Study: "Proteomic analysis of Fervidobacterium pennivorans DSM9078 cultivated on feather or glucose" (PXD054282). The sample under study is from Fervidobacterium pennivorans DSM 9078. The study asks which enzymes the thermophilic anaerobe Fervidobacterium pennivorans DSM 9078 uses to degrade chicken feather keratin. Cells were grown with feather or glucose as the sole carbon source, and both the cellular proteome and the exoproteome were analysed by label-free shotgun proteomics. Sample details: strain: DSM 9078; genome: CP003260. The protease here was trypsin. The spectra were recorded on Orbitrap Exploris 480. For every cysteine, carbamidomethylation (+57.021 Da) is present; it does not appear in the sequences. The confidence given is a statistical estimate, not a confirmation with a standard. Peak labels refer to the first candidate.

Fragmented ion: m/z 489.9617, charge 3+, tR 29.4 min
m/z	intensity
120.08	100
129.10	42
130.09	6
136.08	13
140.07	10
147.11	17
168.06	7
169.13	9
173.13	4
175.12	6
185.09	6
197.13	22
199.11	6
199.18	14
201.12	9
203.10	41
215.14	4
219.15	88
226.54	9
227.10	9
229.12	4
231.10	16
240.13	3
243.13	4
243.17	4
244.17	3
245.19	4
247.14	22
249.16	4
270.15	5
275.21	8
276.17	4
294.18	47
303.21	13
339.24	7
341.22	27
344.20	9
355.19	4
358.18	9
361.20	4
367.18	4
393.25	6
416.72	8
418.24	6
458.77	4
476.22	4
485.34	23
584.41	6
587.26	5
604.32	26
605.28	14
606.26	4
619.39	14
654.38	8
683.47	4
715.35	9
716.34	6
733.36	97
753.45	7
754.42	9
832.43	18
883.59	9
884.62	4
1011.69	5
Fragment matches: y1 147.11, y2 275.21, y4 485.34, y4^2+ 243.17, y5 584.41, y6 683.47, y8 883.59, y9 1011.69, y11^2+ 619.39, b2 231.10, y1-H2O 129.10, y1-NH3 130.09, a2 203.10
Best candidate: TEPEKSLVVPLKK - 99%
Elemental formula: C67H118N16O20 | Theoretical neutral mass: 1466.8708 Da | Error: -5.1 ppm | Intensity explained: 21% | Bond coverage: 8 of 12 | Source protein: Large ribosomal subunit protein uL2 (rplB, H9UD94) | Location: 27-39